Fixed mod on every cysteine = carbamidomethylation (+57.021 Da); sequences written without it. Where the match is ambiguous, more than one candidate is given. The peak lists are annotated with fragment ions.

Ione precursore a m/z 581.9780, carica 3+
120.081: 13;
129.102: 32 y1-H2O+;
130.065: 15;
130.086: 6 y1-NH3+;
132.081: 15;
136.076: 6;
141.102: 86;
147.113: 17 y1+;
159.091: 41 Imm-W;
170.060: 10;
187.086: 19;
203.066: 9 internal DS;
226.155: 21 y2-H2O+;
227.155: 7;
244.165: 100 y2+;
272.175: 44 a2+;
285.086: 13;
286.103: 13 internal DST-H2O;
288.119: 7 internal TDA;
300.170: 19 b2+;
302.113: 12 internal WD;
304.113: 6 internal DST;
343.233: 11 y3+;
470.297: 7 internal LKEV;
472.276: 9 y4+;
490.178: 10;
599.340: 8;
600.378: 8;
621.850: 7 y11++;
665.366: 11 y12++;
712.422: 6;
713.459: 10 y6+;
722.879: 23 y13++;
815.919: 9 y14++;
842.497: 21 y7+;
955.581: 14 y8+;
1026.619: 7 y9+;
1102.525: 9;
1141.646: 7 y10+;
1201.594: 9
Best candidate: IWDSTDALELKEVPK
ID confidence: 99%
Modified residues: none | Formula: C79H126N18O26 | Monoisotopic mass: 1742.9091 Da | Bond coverage: 13 of 14 | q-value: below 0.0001 | Protein match: Dihydrolipoyl dehydrogenase (lpdA, B6ELF5)

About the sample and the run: The biological source of the sample is Aliivibrio salmonicida LFI1238. Experimental condition: strain: LFI1238; medium: minimal medium with 1% beta-chitin as sole carbon source; time: mid-exponential phase. The peptides result from digestion with trypsin. Spectra were acquired by HCD fragmentation; the instrument was Q Exactive.